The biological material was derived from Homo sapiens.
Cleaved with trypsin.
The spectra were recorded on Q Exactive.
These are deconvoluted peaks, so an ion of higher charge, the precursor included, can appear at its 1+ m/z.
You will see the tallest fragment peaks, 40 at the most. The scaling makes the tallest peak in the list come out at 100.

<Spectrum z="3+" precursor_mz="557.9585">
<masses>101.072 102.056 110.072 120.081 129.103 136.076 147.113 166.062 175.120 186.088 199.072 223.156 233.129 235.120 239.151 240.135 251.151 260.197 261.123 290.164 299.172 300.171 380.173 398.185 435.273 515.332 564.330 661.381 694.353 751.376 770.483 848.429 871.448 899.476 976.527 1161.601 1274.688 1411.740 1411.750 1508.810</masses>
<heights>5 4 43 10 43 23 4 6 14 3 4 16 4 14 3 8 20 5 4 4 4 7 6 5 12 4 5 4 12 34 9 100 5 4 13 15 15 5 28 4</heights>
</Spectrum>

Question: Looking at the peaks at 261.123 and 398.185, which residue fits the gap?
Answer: Spacing 137.062 -> histidine (H), residue mass 137.059.

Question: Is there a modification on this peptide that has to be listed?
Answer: No reportable modification.

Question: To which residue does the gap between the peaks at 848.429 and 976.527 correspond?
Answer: A residue mass of 128.095, that of lysine (K), matches the observed gap of 128.098.

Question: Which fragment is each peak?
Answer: y(1) at 175.12, y(3) at 435.27, y(6) at 694.35, y(7) at 751.38, y(8) at 848.43, y(9) at 976.53, y(11) at 1161.60, y(12) at 1274.69, y(13) at 1411.74, y(14) at 1508.81, b(2) at 261.12, b(3) at 398.19, b(3)-18 at 380.17, a(2) at 233.13, int. GQ at 186.09, int. HL-28 at 223.16, int. PH at 235.12, int. HL at 251.15, int. LGQ at 299.17, int. PHLGQK at 661.38, imm Q at 101.07, imm H at 110.07, imm F at 120.08, imm Y at 136.08

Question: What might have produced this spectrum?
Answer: YPHLGQKPGGSDFLR
Conf.: 99%